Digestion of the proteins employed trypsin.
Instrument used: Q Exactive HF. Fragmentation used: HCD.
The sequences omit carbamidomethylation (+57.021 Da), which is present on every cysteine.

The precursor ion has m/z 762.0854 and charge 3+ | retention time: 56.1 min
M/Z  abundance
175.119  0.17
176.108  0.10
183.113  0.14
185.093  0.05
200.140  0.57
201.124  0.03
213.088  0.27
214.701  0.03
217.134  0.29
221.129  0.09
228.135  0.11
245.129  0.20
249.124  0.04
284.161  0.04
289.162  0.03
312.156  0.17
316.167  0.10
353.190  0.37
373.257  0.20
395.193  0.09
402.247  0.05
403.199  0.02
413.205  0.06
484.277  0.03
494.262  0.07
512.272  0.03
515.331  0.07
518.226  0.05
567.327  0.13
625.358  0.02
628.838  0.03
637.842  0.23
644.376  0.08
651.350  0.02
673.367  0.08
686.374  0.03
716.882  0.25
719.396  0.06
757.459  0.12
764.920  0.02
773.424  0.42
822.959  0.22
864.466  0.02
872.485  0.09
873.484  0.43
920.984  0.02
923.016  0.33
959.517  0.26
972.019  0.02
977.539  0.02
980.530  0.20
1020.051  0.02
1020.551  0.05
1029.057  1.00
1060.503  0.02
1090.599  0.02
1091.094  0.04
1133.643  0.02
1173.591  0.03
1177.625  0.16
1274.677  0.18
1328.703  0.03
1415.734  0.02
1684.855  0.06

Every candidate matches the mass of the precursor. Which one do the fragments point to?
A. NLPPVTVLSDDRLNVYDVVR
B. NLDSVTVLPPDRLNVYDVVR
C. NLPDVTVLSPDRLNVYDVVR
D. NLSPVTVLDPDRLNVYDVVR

Answer C: NLPDVTVLSPDRLNVYDVVR. For the b and y ions, the match counts are 10 for A, 10 for B, 16 for C and 10 for D.

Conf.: 99%
Fragment ions:
y1: 175.119
internal-VT-H2O: 183.113
internal-SP: 185.093
a2: 200.140
internal-VT: 201.124
internal-PD: 213.088
b2: 228.135
internal-PDV: 312.156
y3: 373.257
internal-PDVT: 413.205
internal-PDVTV: 512.272
y9++: 567.327
internal-PDVTVL: 625.358
y5: 651.350
y11++: 673.367
y18+++: 686.374
y12++: 716.882
y13++: 773.424
y14++: 822.959
y7: 864.466
y15++: 873.484
y16++: 923.016
y17-NH3++: 972.019
y8: 977.539
y17++: 980.530
y18-H2O++: 1020.051
y18-NH3++: 1020.551
y18++: 1029.057
y9: 1133.643
y11-NH3: 1328.703
y12-NH3: 1415.734